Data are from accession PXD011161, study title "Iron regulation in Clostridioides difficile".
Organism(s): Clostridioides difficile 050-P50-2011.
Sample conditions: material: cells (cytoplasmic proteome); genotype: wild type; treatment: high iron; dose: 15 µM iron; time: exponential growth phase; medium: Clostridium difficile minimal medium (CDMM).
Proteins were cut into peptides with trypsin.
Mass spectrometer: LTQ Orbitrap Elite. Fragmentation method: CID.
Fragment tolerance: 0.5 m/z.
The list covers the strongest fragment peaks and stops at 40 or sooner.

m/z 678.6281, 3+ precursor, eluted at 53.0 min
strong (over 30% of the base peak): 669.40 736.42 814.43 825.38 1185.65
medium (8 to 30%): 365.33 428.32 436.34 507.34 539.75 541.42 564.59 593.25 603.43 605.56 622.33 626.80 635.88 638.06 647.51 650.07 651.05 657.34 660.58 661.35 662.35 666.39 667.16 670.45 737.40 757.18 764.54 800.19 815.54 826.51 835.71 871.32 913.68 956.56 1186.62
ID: EN[Ammonia-loss]GHTVGFMGDGINDAAAM[Oxidation]K (65%)
Assignments: y3+ = 365.33; y4+ = 436.34; y5+ = 507.34; y11++ = 539.75; b12++ or a6+ = 593.25; y12++ = 605.56; y6+ = 622.33; y19+++ = 635.88; b13++ = 650.07; y7+ = 736.42; y7+ isotope = 737.40; y15++ = 757.18; b15++ = 764.54; b16++ = 800.19; b8+ = 825.38; b8+ isotope = 826.51; b17++ = 835.71; b9+ = 956.56; b12+ = 1185.65; b12+ isotope = 1186.62